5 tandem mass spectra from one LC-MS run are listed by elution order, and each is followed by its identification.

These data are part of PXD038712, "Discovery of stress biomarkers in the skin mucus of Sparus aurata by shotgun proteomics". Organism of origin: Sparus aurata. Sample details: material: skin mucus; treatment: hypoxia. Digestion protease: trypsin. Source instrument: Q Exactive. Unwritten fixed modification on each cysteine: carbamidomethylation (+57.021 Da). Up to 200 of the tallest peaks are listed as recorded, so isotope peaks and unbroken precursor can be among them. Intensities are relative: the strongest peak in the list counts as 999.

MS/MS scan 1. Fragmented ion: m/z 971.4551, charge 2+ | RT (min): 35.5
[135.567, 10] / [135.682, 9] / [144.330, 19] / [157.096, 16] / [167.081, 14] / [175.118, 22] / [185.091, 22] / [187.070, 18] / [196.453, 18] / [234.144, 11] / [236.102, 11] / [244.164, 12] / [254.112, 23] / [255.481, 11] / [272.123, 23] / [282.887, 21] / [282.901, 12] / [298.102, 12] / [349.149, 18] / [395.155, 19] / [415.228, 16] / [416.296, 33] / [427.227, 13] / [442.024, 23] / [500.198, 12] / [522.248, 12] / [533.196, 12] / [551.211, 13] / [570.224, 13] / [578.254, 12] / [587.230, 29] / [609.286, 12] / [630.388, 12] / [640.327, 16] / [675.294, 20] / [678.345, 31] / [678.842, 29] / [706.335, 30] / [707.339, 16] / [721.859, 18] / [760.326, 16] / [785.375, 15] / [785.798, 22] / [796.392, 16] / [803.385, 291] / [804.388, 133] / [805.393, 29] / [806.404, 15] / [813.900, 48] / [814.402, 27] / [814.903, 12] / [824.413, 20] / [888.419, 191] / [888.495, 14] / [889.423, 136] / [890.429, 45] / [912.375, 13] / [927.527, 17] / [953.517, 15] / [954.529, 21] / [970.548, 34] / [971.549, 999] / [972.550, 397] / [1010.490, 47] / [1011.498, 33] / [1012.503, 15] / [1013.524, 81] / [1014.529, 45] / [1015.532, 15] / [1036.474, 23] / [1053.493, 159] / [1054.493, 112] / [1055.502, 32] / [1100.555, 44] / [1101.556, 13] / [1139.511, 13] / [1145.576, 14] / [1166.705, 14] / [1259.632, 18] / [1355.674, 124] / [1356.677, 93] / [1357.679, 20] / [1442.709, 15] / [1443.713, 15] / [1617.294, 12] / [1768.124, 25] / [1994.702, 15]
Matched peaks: 157.096 is internal PS-CO, 167.081 is internal PS-H2O, 185.091 is internal PS, 187.070 is b2, 234.144 is y2, 254.112 is internal PSS-H2O, 272.123 is internal PSS, 298.102 is b3-H2O, 395.155 is b4-H2O, 500.198 is b5, 522.248 is y5, 587.230 is b6, 609.286 is y6, 678.345 is y14²⁺, 678.842 is y14²⁺ M+1, 706.335 is y7, 707.339 is y7 M+1, 721.859 is y15²⁺, 785.375 is y8-H2O, 803.385 is y8, 804.388 is y8 M+1, 805.393 is y8 M+2, 806.404 is y8 M+3, 813.900 is y17²⁺, 814.402 is y17²⁺ M+1, 814.903 is y17²⁺ M+2, 1013.524 is y10, 1014.529 is y10 M+1, 1015.532 is y10 M+2, 1100.555 is y11, 1101.556 is y11 M+1, 1139.511 is b12, 1355.674 is y14, 1356.677 is y14 M+1, 1357.679 is y14 M+2, 1442.709 is y15, 1443.713 is y15 M+1
Proposed peptide: EGEPSSPGTSPLPPSSNSSK
Estimated confidence: 0.99
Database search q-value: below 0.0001
Protein: Eukaryotic translation initiation factor 4B (EIF4B, A0A671XHA2)
Neutral mass: 1940.896 Da
Stretches of unproven order: E1-G2, P4-S5, P7-T9, P11-L12, S16-S18, S19-K20

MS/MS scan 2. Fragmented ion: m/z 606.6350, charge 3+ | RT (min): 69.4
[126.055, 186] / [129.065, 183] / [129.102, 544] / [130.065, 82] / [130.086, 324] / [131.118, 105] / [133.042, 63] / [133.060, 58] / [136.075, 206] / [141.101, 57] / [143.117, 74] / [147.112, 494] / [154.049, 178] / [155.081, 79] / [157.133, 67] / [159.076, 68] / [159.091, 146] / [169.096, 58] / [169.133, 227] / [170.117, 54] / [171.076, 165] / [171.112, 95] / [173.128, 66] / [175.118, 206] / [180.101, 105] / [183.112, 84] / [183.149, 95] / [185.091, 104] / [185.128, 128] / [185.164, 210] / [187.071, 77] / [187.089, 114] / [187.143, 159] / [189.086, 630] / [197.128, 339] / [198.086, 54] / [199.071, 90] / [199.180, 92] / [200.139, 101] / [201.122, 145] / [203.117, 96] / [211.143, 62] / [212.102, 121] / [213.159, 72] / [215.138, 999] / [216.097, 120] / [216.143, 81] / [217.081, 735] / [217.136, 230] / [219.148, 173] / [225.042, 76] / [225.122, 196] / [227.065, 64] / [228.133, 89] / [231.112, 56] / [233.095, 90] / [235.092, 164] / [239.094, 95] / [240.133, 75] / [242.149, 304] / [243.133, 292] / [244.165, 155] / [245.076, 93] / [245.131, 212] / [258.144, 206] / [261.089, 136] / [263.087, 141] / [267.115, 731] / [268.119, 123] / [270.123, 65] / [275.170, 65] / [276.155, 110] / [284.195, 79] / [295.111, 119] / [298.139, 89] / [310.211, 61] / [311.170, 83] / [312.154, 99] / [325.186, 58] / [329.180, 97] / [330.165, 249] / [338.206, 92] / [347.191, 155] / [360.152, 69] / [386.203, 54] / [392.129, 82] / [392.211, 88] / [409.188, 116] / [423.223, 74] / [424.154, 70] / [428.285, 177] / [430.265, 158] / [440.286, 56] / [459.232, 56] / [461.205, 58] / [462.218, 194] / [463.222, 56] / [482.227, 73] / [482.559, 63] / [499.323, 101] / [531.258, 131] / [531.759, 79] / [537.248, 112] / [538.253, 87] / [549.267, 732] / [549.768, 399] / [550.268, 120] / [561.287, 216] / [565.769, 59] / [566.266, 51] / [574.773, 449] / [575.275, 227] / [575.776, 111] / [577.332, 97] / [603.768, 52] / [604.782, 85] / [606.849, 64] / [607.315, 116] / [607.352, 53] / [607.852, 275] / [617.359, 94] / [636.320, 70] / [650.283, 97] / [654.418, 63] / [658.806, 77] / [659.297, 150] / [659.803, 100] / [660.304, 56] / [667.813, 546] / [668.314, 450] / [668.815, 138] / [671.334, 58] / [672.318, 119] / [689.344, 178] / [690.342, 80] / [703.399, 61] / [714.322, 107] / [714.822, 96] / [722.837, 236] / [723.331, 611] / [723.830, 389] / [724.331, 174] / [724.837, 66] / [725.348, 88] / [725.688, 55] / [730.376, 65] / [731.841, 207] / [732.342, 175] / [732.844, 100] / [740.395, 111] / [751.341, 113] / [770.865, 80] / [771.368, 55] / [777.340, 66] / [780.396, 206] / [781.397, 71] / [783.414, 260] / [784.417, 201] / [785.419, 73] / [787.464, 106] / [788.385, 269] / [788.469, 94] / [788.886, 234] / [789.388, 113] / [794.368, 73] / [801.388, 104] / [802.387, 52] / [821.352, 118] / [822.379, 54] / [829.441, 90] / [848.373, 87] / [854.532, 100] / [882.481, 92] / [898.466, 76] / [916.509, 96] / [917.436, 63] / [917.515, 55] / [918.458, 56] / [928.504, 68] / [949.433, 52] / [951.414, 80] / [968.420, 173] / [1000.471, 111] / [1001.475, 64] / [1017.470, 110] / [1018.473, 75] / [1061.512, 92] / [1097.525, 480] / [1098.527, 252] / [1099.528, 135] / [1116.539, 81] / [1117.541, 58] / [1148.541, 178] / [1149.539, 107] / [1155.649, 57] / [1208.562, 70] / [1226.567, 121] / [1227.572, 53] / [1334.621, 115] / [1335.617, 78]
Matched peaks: 129.102 is y1-H2O, 130.086 is y1-NH3, 147.112 is y1, 159.091 is Imm-W, 215.138 is a2, 216.143 is a2 M+1, 225.122 is b2-H2O, 243.133 is b2, 258.144 is y2-H2O, 276.155 is y2, 338.206 is b3-H2O, 423.223 is y3, 459.232 is y7²⁺, 531.258 is y9²⁺, 531.759 is y9²⁺ M+1, 565.769 is y10-H2O²⁺, 566.266 is y10-H2O²⁺ M+1, 574.773 is y10²⁺, 575.275 is y10²⁺ M+1, 575.776 is y10²⁺ M+2, 658.806 is y11-H2O²⁺, 659.297 is y11-NH3²⁺, 659.803 is y11-NH3²⁺ M+1, 660.304 is y11-NH3²⁺ M+2, 667.813 is y11²⁺, 668.314 is y11²⁺ M+1, 668.815 is y11²⁺ M+2, 722.837 is y12-H2O²⁺, 723.331 is y12-NH3²⁺, 723.830 is y12-NH3²⁺ M+1, 724.331 is y12-NH3²⁺ M+2, 724.837 is y12-NH3²⁺ M+3, 731.841 is y12²⁺, 732.342 is y12²⁺ M+1, 732.844 is y12²⁺ M+2, 780.396 is y6, 781.397 is y6 M+1, 788.385 is y13²⁺, 788.886 is y13²⁺ M+1, 789.388 is y13²⁺ M+2, 1061.512 is y9, 1148.541 is y10, 1149.539 is y10 M+1, 1334.621 is y11, 1335.617 is y11 M+1
Proposed peptide: EIIQWSGSHSNRFEK
Estimated confidence: 0.99
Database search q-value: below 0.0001
Protein: Gelsolin (GSN, A0A671U3D8)
Neutral mass: 1816.883 Da
Stretches of unproven order: E1-I2, G7-S8, S10-R12

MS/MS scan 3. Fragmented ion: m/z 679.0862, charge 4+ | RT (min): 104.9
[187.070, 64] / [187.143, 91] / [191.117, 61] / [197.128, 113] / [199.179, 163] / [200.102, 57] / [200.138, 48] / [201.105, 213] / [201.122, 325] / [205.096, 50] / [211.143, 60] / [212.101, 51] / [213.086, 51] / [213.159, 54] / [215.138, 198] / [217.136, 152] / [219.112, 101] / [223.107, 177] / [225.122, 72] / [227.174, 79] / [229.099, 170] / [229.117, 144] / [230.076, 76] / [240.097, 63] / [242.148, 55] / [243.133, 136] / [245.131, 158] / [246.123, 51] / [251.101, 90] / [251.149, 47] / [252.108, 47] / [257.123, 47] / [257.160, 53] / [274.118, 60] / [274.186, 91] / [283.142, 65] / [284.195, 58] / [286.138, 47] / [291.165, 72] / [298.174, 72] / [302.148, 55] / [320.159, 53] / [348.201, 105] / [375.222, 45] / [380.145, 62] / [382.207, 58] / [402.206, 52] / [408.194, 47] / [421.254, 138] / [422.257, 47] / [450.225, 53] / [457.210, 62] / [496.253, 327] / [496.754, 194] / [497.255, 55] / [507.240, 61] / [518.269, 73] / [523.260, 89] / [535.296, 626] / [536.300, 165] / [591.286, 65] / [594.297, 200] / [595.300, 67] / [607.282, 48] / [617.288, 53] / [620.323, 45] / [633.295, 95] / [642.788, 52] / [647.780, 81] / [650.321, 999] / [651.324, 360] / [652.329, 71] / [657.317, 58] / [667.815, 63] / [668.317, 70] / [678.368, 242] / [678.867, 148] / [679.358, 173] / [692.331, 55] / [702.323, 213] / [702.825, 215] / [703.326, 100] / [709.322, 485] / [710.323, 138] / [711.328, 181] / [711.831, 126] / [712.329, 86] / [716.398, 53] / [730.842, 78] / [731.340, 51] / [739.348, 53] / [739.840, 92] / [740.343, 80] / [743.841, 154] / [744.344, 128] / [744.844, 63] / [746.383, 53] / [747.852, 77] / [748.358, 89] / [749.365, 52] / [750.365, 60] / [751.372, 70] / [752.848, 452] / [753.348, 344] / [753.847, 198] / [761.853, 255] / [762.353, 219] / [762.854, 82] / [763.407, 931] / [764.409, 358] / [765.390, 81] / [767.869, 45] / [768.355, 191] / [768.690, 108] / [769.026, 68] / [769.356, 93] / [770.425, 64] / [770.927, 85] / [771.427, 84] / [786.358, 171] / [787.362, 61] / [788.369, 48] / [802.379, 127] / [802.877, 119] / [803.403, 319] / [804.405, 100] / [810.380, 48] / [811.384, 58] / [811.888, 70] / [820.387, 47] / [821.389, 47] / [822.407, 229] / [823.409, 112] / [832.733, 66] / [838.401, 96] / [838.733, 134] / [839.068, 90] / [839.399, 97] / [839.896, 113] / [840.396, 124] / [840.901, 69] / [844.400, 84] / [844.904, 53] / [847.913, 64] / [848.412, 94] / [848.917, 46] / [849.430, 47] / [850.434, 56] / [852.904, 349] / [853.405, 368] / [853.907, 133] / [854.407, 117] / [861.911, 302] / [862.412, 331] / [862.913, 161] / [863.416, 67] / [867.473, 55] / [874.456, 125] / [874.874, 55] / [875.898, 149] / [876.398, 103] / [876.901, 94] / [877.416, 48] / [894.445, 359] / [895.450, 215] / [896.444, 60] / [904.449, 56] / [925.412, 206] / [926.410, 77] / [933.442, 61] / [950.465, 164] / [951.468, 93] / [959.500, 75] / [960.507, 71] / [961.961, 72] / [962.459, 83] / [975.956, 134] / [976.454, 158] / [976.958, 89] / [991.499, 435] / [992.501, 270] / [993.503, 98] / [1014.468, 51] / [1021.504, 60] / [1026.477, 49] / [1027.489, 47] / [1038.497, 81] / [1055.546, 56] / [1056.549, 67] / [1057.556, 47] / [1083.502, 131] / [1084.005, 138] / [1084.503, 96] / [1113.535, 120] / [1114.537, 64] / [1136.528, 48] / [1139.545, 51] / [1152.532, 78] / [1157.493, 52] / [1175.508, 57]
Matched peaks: 201.105 is internal PM-CO, 201.122 is b2, 211.143 is internal IP, 217.136 is internal MI-CO, 229.099 is internal PM, 229.117 is internal ID, 230.076 is internal DN, 245.131 is internal MI, 251.149 is internal LH, 252.108 is internal HN, 257.160 is y2-NH3, 274.186 is y2, 286.138 is internal STP, 298.174 is b3, 348.201 is internal PLH, 382.207 is y6²⁺, 421.254 is y3, 422.257 is y3 M+1, 457.210 is internal PMID, 496.253 is y8²⁺, 496.754 is y8²⁺ M+1, 497.255 is y8²⁺ M+2, 518.269 is y4-NH3, 535.296 is y4, 536.300 is y4 M+1, 591.286 is internal PLHNE, 633.295 is y5-NH3, 650.321 is y5, 651.324 is y5 M+1, 652.329 is y5 M+2, 692.331 is internal PLHNET, 746.383 is y6-NH3, 763.407 is y6, 764.409 is y6 M+1, 767.869 is b13²⁺, 768.355 is y19³⁺, 768.690 is y19³⁺ M+1, 769.026 is y19³⁺ M+2, 769.356 is y19³⁺ M+3, 802.379 is b14-H2O²⁺, 802.877 is b14-H2O²⁺ M+1, 811.384 is b14²⁺, 811.888 is b14²⁺ M+1, 838.401 is y21³⁺, 838.733 is y21³⁺ M+1, 839.068 is y21³⁺ M+2, 839.399 is y21³⁺ M+3, 852.904 is b15-H2O²⁺, 853.405 is b15-H2O²⁺ M+1, 853.907 is b15-H2O²⁺ M+2, 854.407 is b15-H2O²⁺ M+3, 861.911 is b15²⁺, 862.412 is b15²⁺ M+1, 862.913 is b15²⁺ M+2, 863.416 is b15²⁺ M+3, 877.416 is y7-NH3, 894.445 is y7, 895.450 is y7 M+1, 961.961 is y16²⁺, 962.459 is y16²⁺ M+1, 975.956 is b17²⁺, 976.454 is b17²⁺ M+1, 976.958 is b17²⁺ M+2, 991.499 is y8, 992.501 is y8 M+1, 993.503 is y8 M+2, 1026.477 is y17²⁺, 1083.502 is y18²⁺, 1084.005 is y18²⁺ M+1, 1084.503 is y18²⁺ M+2
Proposed peptide: SIPLHNETQRPCTSTPMIDNFVR
Estimated confidence: 0.99
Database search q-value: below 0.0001
Protein: Ubiquitin carboxyl-terminal hydrolase (USP10, A0A671XR58)
Neutral mass: 2712.316 Da
Stretches of unproven order: S1-I2, T8-T13, V22-R23

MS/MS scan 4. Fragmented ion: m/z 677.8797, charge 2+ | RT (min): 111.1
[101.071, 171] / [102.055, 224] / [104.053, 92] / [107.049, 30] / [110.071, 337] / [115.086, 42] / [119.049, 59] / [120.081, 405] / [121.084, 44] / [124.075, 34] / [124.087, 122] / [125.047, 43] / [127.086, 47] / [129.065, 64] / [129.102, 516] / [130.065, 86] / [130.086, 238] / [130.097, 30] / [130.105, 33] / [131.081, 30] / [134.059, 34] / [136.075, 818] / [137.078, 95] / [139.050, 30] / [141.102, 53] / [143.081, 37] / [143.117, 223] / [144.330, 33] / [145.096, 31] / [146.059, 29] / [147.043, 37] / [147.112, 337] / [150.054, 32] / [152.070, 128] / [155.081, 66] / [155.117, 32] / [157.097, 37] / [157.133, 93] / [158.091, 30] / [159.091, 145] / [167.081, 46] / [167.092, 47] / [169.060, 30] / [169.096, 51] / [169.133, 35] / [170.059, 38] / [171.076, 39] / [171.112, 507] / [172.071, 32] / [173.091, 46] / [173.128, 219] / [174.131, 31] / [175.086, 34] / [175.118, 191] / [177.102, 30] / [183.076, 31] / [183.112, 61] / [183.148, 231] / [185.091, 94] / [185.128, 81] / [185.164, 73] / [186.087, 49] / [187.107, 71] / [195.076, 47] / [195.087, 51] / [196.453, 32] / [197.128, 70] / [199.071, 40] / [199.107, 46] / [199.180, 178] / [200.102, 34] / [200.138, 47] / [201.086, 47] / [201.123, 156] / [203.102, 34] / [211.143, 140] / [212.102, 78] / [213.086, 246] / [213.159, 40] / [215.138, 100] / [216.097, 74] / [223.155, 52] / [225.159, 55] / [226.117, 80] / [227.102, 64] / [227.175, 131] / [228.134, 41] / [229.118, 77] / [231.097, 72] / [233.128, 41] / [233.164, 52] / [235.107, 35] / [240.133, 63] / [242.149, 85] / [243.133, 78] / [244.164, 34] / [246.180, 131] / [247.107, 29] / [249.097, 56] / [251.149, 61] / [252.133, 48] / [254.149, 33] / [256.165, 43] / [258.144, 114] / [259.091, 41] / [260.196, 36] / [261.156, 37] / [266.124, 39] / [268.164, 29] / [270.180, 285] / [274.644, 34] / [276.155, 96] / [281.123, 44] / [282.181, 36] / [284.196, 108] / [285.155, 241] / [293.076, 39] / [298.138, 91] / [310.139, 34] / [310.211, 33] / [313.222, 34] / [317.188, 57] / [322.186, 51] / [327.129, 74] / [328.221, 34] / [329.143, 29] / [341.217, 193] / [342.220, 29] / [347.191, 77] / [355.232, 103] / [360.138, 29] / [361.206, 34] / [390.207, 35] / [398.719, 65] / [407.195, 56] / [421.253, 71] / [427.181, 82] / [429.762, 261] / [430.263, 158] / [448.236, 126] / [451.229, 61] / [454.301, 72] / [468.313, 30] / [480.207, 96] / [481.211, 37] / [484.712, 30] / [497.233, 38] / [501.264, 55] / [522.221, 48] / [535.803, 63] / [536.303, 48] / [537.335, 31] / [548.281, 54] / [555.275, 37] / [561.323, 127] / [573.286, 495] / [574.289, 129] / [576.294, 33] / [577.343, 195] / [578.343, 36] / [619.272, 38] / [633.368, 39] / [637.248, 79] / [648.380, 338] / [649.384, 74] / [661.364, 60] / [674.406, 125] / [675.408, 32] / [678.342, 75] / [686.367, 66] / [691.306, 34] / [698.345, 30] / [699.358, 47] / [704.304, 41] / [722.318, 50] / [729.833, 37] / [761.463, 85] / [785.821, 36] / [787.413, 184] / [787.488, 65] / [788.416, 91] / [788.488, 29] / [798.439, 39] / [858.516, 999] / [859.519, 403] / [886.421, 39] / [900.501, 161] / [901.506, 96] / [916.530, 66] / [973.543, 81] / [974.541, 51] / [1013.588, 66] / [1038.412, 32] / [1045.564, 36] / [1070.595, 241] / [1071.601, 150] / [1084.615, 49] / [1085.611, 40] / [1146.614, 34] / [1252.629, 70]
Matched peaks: 120.081 is Imm-F, 121.084 is Imm-F M+1, 143.117 is a2, 158.091 is y1-NH3, 171.112 is b2, 175.118 is y1, 228.134 is internal AGV, 242.149 is internal IAG, 256.165 is internal GVV, 282.181 is internal PIA, 285.155 is b3, 310.139 is internal PDP, 322.186 is y2, 327.129 is internal NPD, 421.253 is y3, 429.762 is y8²⁺, 430.263 is y8²⁺ M+1, 480.207 is b5-NH3, 481.211 is b5-NH3 M+1, 497.233 is b5, 535.803 is y10²⁺, 536.303 is y10²⁺ M+1, 537.335 is internal PIAGVV, 577.343 is y5, 578.343 is y5 M+1, 648.380 is y6, 649.384 is y6 M+1, 761.463 is y7, 858.516 is y8, 859.519 is y8 M+1, 973.543 is y9, 974.541 is y9 M+1, 1070.595 is y10, 1071.601 is y10 M+1
Proposed peptide: LGNPDPIAGVVFR
Estimated confidence: 0.99
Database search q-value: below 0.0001
Protein: Myoferlin (MYOF, A0A671Y8U1)
Neutral mass: 1353.745 Da
Stretches of unproven order: L1-G2, G9-V10
Probable second peptide in the scan: AVVALLTIPEAEK [z=2] - 147.112 is y1, 270.180 is b3, 276.155 is y2, 341.217 is b4, 347.191 is y3, 454.301 is b5, 573.286 is y5, 686.367 is y6, 787.413 is y7, 900.501 is y8, 1013.588 is y9, 1084.615 is y10

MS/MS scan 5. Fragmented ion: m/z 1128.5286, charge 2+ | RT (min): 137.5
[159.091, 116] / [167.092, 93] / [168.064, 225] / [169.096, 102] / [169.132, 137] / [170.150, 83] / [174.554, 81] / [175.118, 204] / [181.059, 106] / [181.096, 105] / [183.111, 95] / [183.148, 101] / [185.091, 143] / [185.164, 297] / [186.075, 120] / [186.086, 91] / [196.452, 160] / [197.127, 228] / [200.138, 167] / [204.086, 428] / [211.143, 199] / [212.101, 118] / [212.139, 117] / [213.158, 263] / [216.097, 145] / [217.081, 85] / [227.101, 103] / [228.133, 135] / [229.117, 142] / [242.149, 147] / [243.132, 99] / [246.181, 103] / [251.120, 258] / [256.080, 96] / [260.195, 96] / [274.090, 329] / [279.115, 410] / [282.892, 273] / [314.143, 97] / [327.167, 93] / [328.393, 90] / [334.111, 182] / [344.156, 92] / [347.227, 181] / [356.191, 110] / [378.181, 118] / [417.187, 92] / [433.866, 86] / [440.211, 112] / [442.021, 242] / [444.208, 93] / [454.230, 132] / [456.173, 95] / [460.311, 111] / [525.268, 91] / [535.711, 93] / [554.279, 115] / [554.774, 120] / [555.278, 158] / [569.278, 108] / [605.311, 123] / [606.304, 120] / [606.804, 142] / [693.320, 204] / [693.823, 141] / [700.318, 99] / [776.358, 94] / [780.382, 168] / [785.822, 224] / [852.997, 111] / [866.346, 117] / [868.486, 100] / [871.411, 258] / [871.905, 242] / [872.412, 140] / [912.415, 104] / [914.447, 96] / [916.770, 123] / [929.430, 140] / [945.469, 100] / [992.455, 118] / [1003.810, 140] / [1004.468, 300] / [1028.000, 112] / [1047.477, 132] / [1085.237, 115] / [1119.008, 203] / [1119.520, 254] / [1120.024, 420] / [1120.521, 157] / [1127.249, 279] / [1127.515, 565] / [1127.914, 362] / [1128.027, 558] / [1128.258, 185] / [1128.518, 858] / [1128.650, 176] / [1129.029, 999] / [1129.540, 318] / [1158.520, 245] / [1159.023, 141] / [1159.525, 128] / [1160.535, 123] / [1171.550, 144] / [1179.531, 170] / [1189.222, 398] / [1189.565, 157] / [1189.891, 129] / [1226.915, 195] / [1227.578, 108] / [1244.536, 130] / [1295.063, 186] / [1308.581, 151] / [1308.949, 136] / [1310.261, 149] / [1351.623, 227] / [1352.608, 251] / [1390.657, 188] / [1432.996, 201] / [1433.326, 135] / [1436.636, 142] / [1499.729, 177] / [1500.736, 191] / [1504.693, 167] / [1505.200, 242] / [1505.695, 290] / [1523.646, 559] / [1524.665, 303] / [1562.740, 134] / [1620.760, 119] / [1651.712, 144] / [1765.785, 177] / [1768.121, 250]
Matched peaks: 159.091 is Imm-W, 246.181 is y2, 251.120 is a2, 279.115 is b2, 347.227 is y3, 378.181 is b3, 460.311 is y4, 605.311 is b5, 1128.518 is precursor²⁺, 1129.029 is precursor²⁺ M+1, 1129.540 is precursor²⁺ M+2, 1179.531 is y9, 1308.581 is y10, 1436.636 is y11, 1523.646 is y12, 1651.712 is y13
Proposed peptide: MFVNLQSQECDWEEITVK
Estimated confidence: 0.90
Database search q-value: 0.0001
Protein: Periplakin (PPL, A0A671V0I1)
Neutral mass: 2255.043 Da
Stretches of unproven order: M1-F2, N4-L5, C10-E14, V17-K18